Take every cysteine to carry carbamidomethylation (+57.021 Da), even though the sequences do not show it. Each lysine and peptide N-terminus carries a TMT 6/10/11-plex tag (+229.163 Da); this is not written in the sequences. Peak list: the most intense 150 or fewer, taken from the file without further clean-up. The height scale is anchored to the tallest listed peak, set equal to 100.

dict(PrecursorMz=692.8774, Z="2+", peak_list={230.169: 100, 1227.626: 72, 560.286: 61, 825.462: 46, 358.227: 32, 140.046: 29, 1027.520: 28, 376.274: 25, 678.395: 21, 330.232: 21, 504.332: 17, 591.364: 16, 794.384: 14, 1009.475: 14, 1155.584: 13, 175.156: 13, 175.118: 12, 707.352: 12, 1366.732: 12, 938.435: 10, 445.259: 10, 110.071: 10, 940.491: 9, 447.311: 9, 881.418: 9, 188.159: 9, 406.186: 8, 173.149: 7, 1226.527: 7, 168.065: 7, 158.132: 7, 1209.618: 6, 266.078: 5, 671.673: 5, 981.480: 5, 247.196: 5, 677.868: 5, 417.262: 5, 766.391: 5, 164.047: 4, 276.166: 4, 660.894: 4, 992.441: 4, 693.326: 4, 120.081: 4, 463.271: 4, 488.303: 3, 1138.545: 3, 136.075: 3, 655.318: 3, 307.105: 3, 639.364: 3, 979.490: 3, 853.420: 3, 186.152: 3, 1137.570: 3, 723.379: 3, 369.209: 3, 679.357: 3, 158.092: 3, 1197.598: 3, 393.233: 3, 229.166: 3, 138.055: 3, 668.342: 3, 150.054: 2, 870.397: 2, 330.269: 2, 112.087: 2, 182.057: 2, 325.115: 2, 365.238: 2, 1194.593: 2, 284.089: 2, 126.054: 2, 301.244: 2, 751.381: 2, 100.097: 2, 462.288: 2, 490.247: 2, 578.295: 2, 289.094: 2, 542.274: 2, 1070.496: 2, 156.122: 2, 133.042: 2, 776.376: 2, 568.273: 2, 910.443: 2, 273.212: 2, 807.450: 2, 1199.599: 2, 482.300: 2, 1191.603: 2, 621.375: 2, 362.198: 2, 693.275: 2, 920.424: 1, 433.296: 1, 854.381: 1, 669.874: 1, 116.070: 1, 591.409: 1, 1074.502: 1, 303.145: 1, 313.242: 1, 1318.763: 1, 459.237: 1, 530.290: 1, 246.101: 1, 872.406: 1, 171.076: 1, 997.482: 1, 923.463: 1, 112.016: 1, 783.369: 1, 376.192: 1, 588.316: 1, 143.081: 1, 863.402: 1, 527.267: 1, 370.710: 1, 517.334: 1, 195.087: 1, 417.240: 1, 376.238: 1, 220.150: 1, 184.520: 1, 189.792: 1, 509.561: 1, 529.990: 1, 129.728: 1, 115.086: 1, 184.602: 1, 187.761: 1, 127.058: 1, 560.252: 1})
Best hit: QSDFSSGAK - 0.99
Elemental formula: C54[13C]8H99N13[15N]2O20 | Calculated monoisotopic mass: 1383.7400 Da | Intensity explained: 55% | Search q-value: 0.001 | From protein: CUB domain-containing protein (NEMVEDRAFT_v1g35437, A7S3E4) | Species: Nematostella vectensis | Termini: one end was not made by the enzyme | Residues whose order the peaks leave open: none
Peak assignments:
120.08	immonium F
230.17	whole tag
330.23	a1
358.23	b1
376.27	y1
417.26	a2
445.26	b2
447.31	y2
504.33	y3
542.27	b3-H2O
560.29	b3
591.36	y4
678.40	y5
679.36	a4
707.35	b4
766.39	a5
776.38	b5-H2O
794.38	b5
807.45	y6-H2O
825.46	y6
853.42	a6
863.40	b6-H2O
881.42	b6
910.44	a7
920.42	b7-H2O
923.46	y7-NH3
938.44	b7
940.49	y7
981.48	a8
992.44	b8-NH3
1009.48	b8
1027.52	y8

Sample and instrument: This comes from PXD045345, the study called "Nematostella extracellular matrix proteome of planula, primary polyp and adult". Sample source (organism): Nematostella vectensis. enzyme=trypsin. Recorded on Q Exactive.